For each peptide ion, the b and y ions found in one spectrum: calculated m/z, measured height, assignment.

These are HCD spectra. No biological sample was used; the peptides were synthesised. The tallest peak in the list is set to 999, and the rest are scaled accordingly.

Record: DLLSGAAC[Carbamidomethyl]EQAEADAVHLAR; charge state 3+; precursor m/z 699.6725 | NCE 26
175.119 50 y1
229.118 679 b2
246.156 70 y2
342.202 170 b3
359.240 70 y3
391.219 10 y7^2
426.738 20 y8^2
429.234 80 b4
486.256 20 b5
496.299 160 y4
526.778 30 y10^2
557.293 50 b6
590.807 30 y11^2
595.367 50 y5
628.330 40 b7
655.328 60 y12^2
735.344 270 y13^2
770.862 320 y14^2
781.432 90 y7
806.381 130 y15^2
834.892 460 y16^2
852.469 130 y8
878.408 999 y17^2
934.950 300 y18^2
981.511 140 y9
1052.548 120 y10
1180.607 70 y11
1309.650 50 y12
1469.680 20 y13

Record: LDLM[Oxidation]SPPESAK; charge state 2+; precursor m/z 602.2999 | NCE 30
147.113 60 y1
218.150 50 y2
229.118 270 b2
305.182 110 y3
314.669 10 y6^2
342.202 230 b3
431.702 100 y8^2
434.225 20 y4
488.244 270 y9^2
489.238 110 b4
531.277 150 y5
545.758 20 y10^2
576.270 50 b5
628.330 769 y6
715.362 999 y7
862.398 380 y8
975.482 110 y9
1090.509 130 y10

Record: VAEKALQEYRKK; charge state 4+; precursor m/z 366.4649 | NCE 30
147.113 110 y1
171.113 100 b2
275.208 50 y2
297.690 230 y4^2
388.568 80 y9^3
426.240 230 y6^2
431.309 70 y3
431.582 60 y10^3
455.261 579 y11^3
482.782 280 y7^2
518.301 829 y8^2
582.348 999 y9^2
594.372 190 y4
646.870 210 y10^2
723.415 350 y5
851.473 250 y6
964.557 90 y7
1035.595 130 y8